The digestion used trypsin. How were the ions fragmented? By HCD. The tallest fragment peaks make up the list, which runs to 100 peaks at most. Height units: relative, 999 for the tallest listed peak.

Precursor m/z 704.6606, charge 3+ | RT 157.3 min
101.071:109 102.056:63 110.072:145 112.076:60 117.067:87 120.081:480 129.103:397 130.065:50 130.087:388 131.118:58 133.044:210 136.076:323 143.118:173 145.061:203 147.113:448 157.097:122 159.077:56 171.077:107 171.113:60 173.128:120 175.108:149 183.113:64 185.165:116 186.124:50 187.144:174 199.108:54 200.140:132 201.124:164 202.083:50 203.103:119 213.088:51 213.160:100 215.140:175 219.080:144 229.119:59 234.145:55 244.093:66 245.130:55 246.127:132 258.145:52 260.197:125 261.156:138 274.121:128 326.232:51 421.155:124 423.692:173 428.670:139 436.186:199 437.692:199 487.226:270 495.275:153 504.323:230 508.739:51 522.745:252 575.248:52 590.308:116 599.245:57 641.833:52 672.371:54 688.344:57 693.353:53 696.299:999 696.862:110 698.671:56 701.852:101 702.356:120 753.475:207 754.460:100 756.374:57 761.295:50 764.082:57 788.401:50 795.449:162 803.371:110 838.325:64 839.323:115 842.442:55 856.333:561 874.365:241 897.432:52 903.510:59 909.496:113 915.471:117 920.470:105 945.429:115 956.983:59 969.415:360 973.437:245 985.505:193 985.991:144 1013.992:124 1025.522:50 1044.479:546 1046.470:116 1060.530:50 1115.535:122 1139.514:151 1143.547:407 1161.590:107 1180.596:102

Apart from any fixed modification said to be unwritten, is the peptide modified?
Yes, the peptide has carbamidomethylation on C2, carbamidomethylation on C12 and carbamidomethylation on C15.

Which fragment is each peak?
102.056 imm E
129.103 y1-H2O
130.087 y1-NH3
133.044 imm C(cam)
136.076 imm Y
143.118 int VA-CO
147.113 y1
171.113 int VA
185.165 int LV-CO
213.160 int LV
246.127 int IC(cam)-CO
258.145 y2-H2O
274.121 int IC(cam)
421.155 int C(cam)PY
428.670 y6 2+
436.186 y3
437.692 b7 2+
487.226 b8 2+
522.745 b9 2+
599.245 y4
696.299 y5
761.295 b6
838.325 y6-H2O
839.323 y6-NH3
856.333 y6
874.365 b7
969.415 y7
973.437 b8
1044.479 b9
1139.514 y9
1143.547 b10

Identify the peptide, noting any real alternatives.
DC(cam)AERELVAVIC(cam)PYC(cam)EK 99%

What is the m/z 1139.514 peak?
m/z 1139.514, ion y9, the last 9 residues (AVICPYCEK), charge 1+.

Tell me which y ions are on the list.
y1, y3, y4, y5, y6, y7 and y9.